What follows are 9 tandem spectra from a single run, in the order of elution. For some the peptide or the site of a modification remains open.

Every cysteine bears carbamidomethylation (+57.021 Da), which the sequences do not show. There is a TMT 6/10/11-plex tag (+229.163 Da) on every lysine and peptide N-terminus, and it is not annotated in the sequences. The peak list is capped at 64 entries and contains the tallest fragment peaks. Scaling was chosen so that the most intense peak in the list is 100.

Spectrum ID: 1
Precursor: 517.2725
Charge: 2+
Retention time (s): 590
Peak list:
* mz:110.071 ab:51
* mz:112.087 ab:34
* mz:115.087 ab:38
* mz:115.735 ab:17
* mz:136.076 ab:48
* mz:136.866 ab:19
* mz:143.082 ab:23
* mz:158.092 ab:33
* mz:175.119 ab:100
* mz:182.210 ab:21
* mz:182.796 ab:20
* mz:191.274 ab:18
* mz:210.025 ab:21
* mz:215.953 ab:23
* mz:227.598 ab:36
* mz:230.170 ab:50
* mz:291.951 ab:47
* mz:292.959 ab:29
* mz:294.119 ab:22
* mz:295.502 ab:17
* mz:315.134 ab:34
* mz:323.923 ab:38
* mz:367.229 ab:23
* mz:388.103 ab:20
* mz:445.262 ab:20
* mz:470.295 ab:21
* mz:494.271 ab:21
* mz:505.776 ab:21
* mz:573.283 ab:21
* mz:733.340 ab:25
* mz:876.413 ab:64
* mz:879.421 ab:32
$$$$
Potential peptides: no reliable match

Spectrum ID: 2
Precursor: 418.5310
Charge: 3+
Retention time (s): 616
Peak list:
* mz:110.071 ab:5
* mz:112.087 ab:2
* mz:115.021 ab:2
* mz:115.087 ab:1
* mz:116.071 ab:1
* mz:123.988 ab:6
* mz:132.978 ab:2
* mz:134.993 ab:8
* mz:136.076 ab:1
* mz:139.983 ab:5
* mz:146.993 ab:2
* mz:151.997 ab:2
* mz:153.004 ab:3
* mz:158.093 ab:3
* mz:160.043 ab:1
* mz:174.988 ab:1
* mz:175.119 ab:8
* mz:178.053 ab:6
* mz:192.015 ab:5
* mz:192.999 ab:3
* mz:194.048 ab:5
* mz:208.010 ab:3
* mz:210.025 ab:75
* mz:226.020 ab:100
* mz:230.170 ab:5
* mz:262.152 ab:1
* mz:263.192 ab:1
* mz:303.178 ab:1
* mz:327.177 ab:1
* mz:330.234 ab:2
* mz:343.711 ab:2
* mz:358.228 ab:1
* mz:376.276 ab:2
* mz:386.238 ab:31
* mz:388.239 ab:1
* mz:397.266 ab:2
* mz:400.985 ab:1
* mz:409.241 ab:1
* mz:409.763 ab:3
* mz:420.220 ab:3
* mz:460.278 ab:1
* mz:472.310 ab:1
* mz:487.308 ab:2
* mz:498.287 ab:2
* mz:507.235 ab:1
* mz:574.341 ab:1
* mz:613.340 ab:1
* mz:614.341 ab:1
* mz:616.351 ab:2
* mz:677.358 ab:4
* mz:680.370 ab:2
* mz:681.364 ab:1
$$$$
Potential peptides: none found

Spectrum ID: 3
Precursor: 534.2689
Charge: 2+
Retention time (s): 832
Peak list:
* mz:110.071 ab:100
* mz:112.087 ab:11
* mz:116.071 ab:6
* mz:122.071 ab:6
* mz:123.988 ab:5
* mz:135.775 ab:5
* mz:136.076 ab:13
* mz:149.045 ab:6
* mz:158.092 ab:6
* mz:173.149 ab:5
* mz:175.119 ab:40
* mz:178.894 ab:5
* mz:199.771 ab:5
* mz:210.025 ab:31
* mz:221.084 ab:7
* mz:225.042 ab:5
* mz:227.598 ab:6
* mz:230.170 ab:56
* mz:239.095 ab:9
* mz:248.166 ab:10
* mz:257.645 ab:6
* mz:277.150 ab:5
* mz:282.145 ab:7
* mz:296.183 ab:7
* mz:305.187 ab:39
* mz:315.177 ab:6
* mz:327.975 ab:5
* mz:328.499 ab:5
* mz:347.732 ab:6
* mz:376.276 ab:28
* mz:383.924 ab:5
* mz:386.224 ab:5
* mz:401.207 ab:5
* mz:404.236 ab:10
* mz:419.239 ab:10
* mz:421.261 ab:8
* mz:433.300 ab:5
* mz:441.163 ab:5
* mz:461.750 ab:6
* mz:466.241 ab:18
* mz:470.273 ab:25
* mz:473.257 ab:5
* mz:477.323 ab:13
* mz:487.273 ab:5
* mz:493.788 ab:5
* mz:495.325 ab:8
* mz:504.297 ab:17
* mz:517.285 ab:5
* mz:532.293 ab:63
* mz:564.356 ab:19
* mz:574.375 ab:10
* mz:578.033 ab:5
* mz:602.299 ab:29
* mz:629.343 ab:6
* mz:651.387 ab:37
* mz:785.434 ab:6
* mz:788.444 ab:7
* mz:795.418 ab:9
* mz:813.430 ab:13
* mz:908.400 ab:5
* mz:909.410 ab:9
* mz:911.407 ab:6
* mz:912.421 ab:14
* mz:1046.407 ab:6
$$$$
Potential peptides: none found

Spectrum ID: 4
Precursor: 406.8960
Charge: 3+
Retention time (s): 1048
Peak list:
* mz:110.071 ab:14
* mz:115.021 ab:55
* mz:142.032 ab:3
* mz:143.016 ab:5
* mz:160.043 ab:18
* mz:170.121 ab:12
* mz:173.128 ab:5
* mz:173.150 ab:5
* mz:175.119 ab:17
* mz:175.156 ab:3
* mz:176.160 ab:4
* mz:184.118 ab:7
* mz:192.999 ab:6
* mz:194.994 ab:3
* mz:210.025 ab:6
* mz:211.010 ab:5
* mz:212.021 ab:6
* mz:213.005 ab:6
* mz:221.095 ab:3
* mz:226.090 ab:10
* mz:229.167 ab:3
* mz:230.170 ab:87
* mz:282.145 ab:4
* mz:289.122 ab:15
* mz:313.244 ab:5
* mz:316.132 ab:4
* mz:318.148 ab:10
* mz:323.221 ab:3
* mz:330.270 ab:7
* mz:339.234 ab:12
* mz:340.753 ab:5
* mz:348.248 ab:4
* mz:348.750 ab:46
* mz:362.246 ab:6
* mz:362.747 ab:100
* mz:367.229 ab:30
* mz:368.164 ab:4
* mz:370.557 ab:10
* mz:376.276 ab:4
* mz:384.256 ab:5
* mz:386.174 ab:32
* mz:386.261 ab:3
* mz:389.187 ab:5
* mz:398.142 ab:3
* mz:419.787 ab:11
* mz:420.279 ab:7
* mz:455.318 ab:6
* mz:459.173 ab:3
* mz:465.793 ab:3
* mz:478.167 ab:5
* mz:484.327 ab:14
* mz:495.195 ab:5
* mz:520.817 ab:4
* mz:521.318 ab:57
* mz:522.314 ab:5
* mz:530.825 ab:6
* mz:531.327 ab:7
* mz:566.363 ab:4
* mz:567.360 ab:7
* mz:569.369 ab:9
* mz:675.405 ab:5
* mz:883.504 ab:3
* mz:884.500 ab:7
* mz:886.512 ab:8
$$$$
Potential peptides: unidentified

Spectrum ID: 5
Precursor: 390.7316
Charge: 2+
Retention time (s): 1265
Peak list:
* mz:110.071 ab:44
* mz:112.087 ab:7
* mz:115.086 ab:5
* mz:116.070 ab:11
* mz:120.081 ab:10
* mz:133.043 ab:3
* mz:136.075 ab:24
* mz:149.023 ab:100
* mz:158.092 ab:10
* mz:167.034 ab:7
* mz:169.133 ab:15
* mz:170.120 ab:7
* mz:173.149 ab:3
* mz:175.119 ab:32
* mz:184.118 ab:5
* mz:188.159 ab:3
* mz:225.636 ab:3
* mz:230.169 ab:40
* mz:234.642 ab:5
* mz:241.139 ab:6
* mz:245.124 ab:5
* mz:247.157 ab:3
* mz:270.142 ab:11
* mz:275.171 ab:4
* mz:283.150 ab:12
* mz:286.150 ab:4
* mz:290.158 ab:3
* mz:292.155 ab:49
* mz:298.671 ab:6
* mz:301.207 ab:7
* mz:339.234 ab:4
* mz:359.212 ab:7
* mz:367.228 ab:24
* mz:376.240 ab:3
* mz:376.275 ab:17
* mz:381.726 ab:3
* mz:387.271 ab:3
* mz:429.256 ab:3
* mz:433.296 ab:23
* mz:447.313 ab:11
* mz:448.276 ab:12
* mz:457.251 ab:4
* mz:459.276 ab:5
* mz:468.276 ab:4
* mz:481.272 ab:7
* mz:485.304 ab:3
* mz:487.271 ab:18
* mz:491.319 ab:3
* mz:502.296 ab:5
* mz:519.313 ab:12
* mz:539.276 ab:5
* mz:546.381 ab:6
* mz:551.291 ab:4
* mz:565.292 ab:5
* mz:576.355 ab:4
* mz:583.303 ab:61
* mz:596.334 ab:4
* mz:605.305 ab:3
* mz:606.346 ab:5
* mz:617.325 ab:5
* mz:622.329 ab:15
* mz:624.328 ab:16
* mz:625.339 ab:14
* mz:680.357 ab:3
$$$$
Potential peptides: not identified

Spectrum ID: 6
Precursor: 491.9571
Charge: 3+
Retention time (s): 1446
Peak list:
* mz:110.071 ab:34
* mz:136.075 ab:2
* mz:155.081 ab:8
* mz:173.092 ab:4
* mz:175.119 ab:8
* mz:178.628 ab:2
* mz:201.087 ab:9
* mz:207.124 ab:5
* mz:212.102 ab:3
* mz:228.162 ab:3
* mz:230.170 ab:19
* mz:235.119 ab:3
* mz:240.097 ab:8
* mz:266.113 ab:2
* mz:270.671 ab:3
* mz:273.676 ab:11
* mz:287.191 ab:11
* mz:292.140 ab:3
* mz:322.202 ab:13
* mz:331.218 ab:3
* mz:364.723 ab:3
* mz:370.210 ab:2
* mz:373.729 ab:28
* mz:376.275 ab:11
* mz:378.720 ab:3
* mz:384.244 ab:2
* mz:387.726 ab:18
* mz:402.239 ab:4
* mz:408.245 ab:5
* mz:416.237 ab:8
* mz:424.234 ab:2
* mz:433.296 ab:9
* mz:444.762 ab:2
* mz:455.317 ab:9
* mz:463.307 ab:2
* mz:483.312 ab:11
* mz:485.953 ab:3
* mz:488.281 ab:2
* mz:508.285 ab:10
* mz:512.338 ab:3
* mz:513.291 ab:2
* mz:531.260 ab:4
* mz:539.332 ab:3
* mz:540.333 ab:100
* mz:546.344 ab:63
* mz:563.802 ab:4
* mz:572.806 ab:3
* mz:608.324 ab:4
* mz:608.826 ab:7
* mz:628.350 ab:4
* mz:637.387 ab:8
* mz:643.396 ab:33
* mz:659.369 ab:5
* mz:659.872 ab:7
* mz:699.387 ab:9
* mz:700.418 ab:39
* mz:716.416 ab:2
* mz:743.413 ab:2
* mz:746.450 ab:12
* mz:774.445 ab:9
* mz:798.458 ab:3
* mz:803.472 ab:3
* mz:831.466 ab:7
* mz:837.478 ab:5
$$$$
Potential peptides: unassigned

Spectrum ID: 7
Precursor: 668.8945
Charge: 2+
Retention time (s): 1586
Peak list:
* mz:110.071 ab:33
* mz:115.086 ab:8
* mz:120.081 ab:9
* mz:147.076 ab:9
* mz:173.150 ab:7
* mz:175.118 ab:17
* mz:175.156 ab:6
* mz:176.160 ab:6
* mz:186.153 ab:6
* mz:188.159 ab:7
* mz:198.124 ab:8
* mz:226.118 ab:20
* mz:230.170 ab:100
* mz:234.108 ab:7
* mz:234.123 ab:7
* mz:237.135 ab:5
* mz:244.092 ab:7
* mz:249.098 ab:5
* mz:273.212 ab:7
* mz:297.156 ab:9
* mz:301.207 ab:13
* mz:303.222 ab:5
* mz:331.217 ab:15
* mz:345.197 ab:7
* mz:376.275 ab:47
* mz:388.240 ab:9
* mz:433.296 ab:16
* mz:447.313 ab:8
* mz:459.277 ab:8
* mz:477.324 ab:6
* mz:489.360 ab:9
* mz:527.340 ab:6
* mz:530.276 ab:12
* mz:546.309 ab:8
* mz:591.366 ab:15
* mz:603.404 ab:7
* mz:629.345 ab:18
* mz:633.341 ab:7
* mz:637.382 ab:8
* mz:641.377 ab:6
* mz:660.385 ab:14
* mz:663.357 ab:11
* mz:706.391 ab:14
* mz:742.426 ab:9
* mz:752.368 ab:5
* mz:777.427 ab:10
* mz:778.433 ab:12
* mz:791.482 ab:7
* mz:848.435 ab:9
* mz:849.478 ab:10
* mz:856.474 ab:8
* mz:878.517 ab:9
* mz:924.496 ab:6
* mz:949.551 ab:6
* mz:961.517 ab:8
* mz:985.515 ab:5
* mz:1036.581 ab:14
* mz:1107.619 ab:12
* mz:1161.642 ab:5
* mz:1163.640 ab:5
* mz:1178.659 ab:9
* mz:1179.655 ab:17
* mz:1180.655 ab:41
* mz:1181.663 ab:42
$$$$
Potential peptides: unknown

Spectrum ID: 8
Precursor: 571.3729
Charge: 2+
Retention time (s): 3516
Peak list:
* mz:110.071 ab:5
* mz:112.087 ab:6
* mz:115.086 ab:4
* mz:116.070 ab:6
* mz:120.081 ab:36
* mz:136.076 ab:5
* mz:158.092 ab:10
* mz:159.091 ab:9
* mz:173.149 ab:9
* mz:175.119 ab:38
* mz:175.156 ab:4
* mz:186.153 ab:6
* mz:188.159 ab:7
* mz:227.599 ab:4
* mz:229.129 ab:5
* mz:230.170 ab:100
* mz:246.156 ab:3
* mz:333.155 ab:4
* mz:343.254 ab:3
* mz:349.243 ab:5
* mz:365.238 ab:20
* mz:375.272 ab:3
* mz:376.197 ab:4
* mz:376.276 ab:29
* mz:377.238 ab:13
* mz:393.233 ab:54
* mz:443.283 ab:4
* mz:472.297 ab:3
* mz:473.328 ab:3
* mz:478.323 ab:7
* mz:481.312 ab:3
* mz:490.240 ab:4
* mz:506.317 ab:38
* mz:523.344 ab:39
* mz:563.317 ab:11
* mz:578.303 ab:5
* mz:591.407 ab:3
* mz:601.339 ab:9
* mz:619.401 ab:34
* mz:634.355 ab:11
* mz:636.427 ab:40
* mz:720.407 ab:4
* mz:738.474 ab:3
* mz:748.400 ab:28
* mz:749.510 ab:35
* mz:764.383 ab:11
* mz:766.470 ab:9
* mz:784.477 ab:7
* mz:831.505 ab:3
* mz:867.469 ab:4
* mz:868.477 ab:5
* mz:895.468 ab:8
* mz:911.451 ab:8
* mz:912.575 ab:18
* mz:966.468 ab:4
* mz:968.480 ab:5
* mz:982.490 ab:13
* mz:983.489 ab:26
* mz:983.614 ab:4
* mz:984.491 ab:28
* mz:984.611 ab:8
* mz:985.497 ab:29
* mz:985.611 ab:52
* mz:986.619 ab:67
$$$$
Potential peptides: no reliable match
Seems to contain ions of: FWANFAR (2+), giving y1 = 175.119, y2 = 246.156, b2 = 563.317, y5 = 578.303, b3 = 634.355, b4 = 748.400, y6 = 764.383, b5 = 895.468

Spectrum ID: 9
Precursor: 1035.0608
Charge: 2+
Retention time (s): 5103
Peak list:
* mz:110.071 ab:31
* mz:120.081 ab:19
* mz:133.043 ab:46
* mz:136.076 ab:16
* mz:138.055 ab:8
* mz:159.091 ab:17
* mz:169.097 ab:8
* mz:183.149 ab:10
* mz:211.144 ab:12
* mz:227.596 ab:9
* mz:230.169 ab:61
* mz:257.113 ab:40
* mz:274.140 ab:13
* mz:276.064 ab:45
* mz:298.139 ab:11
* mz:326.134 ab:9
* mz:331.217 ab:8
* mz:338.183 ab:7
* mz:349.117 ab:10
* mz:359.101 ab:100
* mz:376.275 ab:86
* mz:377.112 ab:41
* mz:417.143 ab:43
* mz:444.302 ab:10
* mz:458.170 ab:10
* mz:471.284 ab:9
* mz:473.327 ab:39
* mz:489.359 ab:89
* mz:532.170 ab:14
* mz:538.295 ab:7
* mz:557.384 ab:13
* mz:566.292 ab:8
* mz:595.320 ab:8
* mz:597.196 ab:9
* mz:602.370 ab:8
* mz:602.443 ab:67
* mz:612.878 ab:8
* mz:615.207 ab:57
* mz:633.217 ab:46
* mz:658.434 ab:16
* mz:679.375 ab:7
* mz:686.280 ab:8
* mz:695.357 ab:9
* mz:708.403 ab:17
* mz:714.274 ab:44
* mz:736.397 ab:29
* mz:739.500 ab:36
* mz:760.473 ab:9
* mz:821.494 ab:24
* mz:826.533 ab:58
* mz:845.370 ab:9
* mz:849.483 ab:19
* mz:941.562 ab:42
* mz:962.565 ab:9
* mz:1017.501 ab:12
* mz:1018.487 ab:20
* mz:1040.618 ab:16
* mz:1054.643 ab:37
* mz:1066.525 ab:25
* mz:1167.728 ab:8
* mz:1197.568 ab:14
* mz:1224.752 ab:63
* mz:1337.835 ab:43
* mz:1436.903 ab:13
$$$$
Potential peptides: unassigned

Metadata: The analysed material came from Mus musculus. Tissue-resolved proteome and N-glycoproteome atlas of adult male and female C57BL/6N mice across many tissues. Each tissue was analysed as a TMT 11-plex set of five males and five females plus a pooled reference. Experimental condition: strain: C57BL/6N; sex: male and female mixed in TMT set. The peptides result from digestion with trypsin. Spectra were acquired by HCD fragmentation; the instrument was Orbitrap Exploris 240.